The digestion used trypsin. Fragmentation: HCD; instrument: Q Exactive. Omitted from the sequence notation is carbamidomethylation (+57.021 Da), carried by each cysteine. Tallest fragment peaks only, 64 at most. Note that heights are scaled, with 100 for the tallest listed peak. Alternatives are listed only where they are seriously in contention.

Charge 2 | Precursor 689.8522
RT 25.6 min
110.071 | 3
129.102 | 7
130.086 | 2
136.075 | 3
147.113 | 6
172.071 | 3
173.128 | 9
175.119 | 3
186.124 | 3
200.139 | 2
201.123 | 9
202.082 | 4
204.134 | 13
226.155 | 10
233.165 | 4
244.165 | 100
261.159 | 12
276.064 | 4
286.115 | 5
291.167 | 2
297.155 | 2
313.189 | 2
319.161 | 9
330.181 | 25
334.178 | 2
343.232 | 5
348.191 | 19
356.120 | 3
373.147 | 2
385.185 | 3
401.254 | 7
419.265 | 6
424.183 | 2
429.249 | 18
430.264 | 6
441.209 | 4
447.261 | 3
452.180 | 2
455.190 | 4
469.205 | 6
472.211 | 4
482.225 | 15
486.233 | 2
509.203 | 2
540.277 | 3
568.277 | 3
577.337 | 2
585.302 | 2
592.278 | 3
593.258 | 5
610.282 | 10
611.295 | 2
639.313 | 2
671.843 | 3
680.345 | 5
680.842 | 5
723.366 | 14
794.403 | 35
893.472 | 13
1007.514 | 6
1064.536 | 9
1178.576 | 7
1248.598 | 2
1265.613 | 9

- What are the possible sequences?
  ISNGNVALQYDGK, very high, 99%

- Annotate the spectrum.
  y1-H2O 129.10
y1-NH3 130.09
imm Y 136.08
y1 147.11
internal NG 172.07
a2 173.13
y2-H2O 186.12
b2 201.12
internal SN 202.08
y2 204.13
internal NGN 286.12
b3-H2O 297.16
internal ALQ 313.19
y3 319.16
internal SNGN 373.15
internal NGNV 385.19
b5-NH3 469.21
y4 482.23
b5 486.23
b6-NH3 568.28
b6 585.30
y5-H2O 592.28
y5-NH3 593.26
y5 610.28
b7-NH3 639.31
parent-H2O^2 680.84
y6 723.37
y7 794.40
y8 893.47
y9 1007.51
y10 1064.54
y11 1178.58
y12 1265.61

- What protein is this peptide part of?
  Apolipophorin (PSYICH_LOCUS3168, A0A9P0CET2), residues 1784 to 1796.

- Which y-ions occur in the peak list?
  y1, y2, y3, y4, y5, y6, y7, y8, y9, y10, y11 and y12.

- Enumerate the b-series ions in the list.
  b2, b5 and b6.